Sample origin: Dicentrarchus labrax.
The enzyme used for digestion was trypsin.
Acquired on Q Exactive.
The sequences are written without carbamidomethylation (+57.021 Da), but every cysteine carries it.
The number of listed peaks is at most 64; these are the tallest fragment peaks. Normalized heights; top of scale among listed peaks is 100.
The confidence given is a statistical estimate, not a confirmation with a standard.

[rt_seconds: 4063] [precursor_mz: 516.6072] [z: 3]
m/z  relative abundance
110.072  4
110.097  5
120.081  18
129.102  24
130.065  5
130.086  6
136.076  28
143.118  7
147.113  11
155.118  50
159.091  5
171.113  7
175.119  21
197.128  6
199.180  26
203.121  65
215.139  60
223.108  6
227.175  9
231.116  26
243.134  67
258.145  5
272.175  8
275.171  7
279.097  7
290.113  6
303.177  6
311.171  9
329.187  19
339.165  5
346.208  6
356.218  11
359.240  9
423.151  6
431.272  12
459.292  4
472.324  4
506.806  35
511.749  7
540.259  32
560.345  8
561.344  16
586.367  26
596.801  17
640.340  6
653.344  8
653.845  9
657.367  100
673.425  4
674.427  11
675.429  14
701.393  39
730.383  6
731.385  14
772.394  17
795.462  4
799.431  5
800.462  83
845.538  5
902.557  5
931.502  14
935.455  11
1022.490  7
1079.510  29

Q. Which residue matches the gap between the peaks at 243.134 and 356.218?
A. Delta = 113.084; match: leucine or isoleucine (L/I) (residue mass 113.084).

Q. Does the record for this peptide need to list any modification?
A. Nope.

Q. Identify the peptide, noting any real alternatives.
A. IELLGSYDPEKQR
How sure: very strong, 99%

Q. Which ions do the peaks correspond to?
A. 657.367 y5; 243.134 b2; 215.139 a2; 540.259 y9++; 1079.510 y9; 136.076 Y immonium; 199.180 LL-CO internal; 175.119 y1; 329.187 y5++; 596.801 y10++; 772.394 y6; 431.272 y3; 356.218 b3; 935.455 y7; 227.175 LL internal; 653.845 y11++ iso1; 653.344 y11++; 511.749 y8++; 279.097 YD internal; 143.118 LG-CO internal; 171.113 LG internal; 1022.490 y8; 303.177 y2; 423.151 GSYD internal; 640.340 y5-NH3; 258.145 EK internal

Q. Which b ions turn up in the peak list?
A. b2 and b3.

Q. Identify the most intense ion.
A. m/z 657.367: y5, the last 5 residues (PEKQR), charge 1+.

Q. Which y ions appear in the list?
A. y1, y2, y3, y5, y6, y7, y8, y9, y10 and y11.

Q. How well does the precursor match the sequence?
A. Expected m/z 516.6070; deviation +0.4 ppm.